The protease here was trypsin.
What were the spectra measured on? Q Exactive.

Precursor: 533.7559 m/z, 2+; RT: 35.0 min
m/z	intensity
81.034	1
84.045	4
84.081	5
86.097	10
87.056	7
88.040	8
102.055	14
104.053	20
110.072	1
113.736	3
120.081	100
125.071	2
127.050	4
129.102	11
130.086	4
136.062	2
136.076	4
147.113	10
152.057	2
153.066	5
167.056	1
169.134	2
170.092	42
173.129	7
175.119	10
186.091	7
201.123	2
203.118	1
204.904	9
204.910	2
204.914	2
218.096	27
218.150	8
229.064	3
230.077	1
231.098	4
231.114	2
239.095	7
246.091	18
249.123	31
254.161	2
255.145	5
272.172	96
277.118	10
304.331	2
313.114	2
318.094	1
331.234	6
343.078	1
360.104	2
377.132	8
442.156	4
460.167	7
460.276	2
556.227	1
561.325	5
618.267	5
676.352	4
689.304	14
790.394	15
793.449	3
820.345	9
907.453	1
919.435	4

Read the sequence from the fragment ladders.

With m/z 533.7559 and charge 2+, the precursor has a neutral mass of 1065.497 Da.

y series, C-terminal end first, starting from the mass of water plus a proton (19.018):
y1 147.113: +128.095 = K
y2 218.150: +71.037 = A
y3 331.234: +113.084 = L/I
y4 460.276: +129.042 = E
y5 561.325: +101.049 = T
y6 676.352: +115.027 = D
y7 790.394: +114.042 = N
y8 919.435: +129.041 = E
Gap from the last y ion to MH+: 147.07 = F

The matching sequence is FENDTEIAK, which has a calculated mass of 1065.498 Da. Caveat: nothing in these steps tells L from I.

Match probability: 0.99
Labelled peaks:
120.081: Imm-F
249.123: a2
790.394: y7
102.055: Imm-E
129.102: y1-H2O
277.118: b2
86.097: Imm-L/I
147.113: y1
218.150: y2
88.040: Imm-D
460.167: internal-ENDT
87.056: Imm-N
331.234: y3
84.081: Imm-K-NH3
561.325: y5
919.435: y8
84.045: Imm-E-H2O
130.086: y1-NH3
676.352: y6
201.123: y2-NH3
460.276: y4